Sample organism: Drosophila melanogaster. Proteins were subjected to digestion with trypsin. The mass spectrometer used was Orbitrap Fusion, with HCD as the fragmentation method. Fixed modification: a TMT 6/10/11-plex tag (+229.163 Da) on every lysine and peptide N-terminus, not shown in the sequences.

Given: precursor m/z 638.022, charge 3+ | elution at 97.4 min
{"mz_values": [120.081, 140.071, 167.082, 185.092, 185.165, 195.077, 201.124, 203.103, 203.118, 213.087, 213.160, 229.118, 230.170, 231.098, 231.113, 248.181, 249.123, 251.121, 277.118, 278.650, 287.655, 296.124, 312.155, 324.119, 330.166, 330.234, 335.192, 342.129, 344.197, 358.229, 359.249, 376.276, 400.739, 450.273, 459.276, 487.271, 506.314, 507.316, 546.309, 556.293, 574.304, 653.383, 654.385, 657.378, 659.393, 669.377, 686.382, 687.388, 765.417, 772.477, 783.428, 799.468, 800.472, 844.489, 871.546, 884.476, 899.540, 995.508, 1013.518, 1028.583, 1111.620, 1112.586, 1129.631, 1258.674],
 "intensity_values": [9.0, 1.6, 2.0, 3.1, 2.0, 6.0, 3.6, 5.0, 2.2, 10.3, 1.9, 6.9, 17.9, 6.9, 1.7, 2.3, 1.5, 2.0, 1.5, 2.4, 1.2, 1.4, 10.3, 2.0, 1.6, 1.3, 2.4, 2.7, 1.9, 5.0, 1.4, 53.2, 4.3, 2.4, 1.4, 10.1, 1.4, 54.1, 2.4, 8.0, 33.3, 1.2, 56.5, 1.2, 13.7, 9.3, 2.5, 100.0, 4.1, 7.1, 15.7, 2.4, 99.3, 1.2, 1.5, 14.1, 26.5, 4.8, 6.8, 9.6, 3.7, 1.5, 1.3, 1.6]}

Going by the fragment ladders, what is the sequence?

The precursor at m/z 638.022 with charge 3+ has a neutral mass of 1911.044 Da.

Start at 19.018 (water plus a proton) and follow the y series from the C-terminus:
y1 376.276: +357.258 = K(+229.16)
y2 507.316: +131.040 = M
y3 654.385: +147.069 = F
y4 783.428: +129.043 = E
y5 884.476: +101.048 = T
y6 1013.518: +129.042 = E
y7 1112.586: +99.068 = V
MH+ exceeds the last y ion by 799.47, corresponding to a stretch that the mass alone does not identify

b ions read from the N-terminal end; the starting point is a proton (1.007):
b1 358.229: +357.222 = Q with the terminal +229.16
b2 487.271: +129.042 = E
b3 574.304: +87.033 = S
b4 687.388: +113.084 = L/I
b5 800.472: +113.084 = L/I
b6 899.540: +99.068 = V
b7 1028.583: +129.043 = E
b8 1129.631: +101.048 = T
b9 1258.674: +129.043 = E
Subtract the last b ion from the whole peptide (MH+, less water): 635.37 = a stretch that the mass alone does not identify

Spectrum assigned to QESLIVETEFMK (calc. 1911.043 Da). Caveat: nothing in these steps tells L from I.

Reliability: near certain
Annotation: 376.276 [y1 +K], 507.316 [y2 +M], 654.385 [y3 +F], 783.428 [y4 +E], 884.476 [y5 +T], 1013.518 [y6 +E], 1112.586 [y7 +V], 358.229 [b1 +Q], 487.271 [b2 +E], 574.304 [b3 +S], 687.388 [b4 +L], 800.472 [b5 +I], 899.540 [b6 +V], 1028.583 [b7 +E], 1129.631 [b8 +T], 1258.674 [b9 +E], 359.249 [y1-NH3], 765.417 [y4-H2O], 995.508 [y6-H2O], 556.293 [b3-H2O], 669.377 [b4-H2O], 1111.620 [b8-H2O], 330.234 [a1], 459.276 [a2], 546.309 [a3], 659.393 [a4], 772.477 [a5], 871.546 [a6], 185.165 [int IV-CO], 201.124 [int SL], 203.103 [int ET-CO], 213.087 [int ET-H2O], 213.160 [int IV], 229.118 [int VE], 231.098 [int ET], 249.123 [int EF-CO], 277.118 [int EF], 312.155 [int ESL-H2O], 330.166 [int ESL], 120.081 [imm F], 230.170 [tag ion]